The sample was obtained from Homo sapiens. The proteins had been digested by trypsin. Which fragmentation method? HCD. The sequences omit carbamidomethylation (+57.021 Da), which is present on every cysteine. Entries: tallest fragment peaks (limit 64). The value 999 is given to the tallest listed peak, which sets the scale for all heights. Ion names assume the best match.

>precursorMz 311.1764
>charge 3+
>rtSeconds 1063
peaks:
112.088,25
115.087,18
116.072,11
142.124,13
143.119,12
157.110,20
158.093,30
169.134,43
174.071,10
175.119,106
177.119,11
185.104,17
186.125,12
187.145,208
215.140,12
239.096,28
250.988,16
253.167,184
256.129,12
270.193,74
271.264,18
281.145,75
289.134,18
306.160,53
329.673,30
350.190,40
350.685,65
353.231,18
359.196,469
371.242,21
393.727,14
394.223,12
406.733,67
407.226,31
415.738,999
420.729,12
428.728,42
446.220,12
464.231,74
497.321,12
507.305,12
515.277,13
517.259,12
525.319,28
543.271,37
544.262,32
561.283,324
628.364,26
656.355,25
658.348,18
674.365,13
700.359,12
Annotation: imm(R-NH3) = 112.088; y1-H2O = 157.110; y1-NH3 = 158.093; y1 = 175.119; b3-H2O(2+) = 177.119; b3(2+) = 186.125; a2 = 187.145; b2 = 215.140; internal-PGT = 256.129; internal-LR = 270.193; y5(2+) = 281.145; y2-NH3 = 289.134; y2 = 306.160; y6-H2O(2+) = 350.190; y6-NH3(2+) = 350.685; b3-H2O = 353.231; y6(2+) = 359.196; b3 = 371.242; y7-H2O(2+) = 406.733; y7-NH3(2+) = 407.226; y7(2+) = 415.738; y4-H2O = 446.220; y4 = 464.231; a5 = 497.321; b5-H2O = 507.305; b5 = 525.319; y5-H2O = 543.271; y5 = 561.283; y6-NH3 = 700.359
Plausible peptides:
#1 TLRPGTMR (firm, 99%)
Modifications: none
Molecular formula: C38H70N14O11S
Calculated monoisotopic mass: 930.5069 Da
Backbone bonds with an ion: 7 of 7
Protein: Carbohydrate sulfotransferase 8 (CHST8, Q9H2A9)
Location: 2-9
Species: Homo sapiens
Precursor neutral mass: 930.507 Da
Residues the ladder does not order: none